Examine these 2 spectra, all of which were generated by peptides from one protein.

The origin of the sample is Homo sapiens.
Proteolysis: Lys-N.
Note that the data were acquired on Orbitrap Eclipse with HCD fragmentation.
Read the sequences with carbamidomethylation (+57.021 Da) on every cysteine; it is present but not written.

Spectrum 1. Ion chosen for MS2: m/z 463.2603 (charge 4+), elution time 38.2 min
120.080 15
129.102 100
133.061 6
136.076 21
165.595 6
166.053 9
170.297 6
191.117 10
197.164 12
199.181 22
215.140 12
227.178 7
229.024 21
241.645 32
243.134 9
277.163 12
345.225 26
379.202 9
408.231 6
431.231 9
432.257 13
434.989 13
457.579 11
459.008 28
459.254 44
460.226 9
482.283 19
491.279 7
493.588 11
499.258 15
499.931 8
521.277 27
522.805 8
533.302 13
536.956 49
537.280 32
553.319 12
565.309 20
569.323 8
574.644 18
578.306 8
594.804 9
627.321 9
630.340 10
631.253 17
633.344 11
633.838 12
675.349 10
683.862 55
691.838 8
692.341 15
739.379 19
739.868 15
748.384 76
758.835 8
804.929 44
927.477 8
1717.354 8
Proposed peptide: KLLETERQLGEAHGRL [0.99]
Explained peaks: 345.225 -> y3; 482.283 -> y4; 241.645 -> y4^2+; 553.319 -> y5; 277.163 -> y5^2+; 739.379 -> y7; 633.344 -> y11^2+; 683.862 -> y12^2+; 748.384 -> y13^2+; 499.258 -> y13^3+; 804.929 -> y14^2+; 536.956 -> y14^3+; 574.644 -> y15^3+; 675.349 -> y12-NH3^2+; 739.868 -> y13-NH3^2+; 491.279 -> b8-NH3^2+; 459.008 -> precursor-NH3^4+; 215.140 -> int LE-CO; 243.134 -> int LE; 459.254 -> precursor-NH3^4+ iso1

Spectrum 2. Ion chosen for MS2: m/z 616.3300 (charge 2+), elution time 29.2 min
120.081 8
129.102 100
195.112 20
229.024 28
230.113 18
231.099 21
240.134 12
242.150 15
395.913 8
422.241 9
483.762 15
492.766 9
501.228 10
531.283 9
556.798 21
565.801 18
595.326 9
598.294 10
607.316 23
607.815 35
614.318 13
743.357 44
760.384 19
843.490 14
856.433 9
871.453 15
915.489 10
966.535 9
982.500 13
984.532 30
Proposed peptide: KGEGEIEKLQT [0.99]
Explained peaks: 501.228 -> b5; 614.318 -> b6; 743.357 -> b7; 871.453 -> b8; 984.532 -> b9; 492.766 -> b9^2+; 556.798 -> b10^2+; 230.113 -> y2-H2O; 231.099 -> y2-NH3; 966.535 -> b9-H2O; 483.762 -> b9-H2O^2+; 607.316 -> precursor-H2O^2+; 607.815 -> precursor-NH3^2+; 242.150 -> int LQ

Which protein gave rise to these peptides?
Early endosome antigen 1 (EEA1, Q15075).

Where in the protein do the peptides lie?
KLLETERQLGEAHGRL (422-437), KGEGEIEKLQT (1301-1311).

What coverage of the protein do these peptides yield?
Coverage 2% (27/1411 residues).